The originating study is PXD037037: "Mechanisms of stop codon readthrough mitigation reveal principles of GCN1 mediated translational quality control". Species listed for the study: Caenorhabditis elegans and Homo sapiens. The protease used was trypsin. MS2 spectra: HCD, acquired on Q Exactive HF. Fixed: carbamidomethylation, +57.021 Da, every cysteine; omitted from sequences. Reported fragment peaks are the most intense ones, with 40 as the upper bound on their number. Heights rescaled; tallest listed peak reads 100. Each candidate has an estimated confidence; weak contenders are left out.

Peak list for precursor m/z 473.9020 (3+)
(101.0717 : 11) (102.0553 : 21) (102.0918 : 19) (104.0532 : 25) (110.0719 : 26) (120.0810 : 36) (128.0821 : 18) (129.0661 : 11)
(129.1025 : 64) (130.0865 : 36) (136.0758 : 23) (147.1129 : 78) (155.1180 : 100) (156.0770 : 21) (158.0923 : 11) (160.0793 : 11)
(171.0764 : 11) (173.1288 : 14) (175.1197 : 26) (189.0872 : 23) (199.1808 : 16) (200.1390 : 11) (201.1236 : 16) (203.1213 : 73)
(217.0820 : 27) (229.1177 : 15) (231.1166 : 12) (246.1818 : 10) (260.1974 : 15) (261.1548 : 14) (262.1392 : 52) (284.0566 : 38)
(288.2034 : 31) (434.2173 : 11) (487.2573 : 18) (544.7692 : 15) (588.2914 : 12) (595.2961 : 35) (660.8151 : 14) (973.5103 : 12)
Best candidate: VMTDNAQRLEDK
Confidence in the match: 0.99
Mods: none
Theoretical neutral mass: 1418.6824 Da
Precursor error: +1.3 ppm
Share of listed intensity explained: 45%
Bond coverage: 6 of 11
Neutral mass: 1418.684 Da
Order not shown by the fragments: N5-E10
Matched peaks:
imm Q: 101.07
imm E: 102.06
imm M: 104.05
y1-H2O: 129.10
y1-NH3: 130.09
y1: 147.11
a2: 203.12
b2: 231.12
y2: 262.14
y8(2+): 487.26
y9(2+): 544.77
y10(2+): 595.30
y11(2+): 660.82
y8: 973.51